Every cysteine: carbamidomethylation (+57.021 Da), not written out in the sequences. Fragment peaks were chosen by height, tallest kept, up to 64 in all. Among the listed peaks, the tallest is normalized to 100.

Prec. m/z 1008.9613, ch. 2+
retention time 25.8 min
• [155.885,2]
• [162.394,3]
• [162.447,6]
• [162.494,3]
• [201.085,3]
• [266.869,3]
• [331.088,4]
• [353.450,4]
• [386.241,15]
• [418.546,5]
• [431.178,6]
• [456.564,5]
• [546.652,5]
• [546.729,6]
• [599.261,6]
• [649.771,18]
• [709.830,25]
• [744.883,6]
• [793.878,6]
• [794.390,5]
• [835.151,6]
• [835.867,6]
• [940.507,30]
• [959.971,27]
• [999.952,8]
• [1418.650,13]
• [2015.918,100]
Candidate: AEETPAPAET[Phospho]PKAEEPAAK (0.90)
Formula: C83H134N21O35P; Error: -0.4 ppm; Explained intensity: 44%; Bonds covered: 5 of 18; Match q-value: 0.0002; Order not shown by the fragments: A1-E2, E3-T4, P5-A6, P7-T10, P11-E15, P16-K19
Explained peaks: 201.085 = b2 | 386.241 = y4 | 431.178 = b4 | 599.261 = b6 | 709.830 = y13²⁺ | 744.883 = y15-H3PO4²⁺ | 793.878 = y15²⁺ | 940.507 = y9 | 959.971 = p-H3PO4²⁺ | 999.952 = p-H2O²⁺ | 1418.650 = y13

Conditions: The specimen is from Carassius carassius. Sample details: material: brain; extract: phosphopeptides (TiO2 enrichment). Protease used: trypsin. Mass spectrometer: Q Exactive.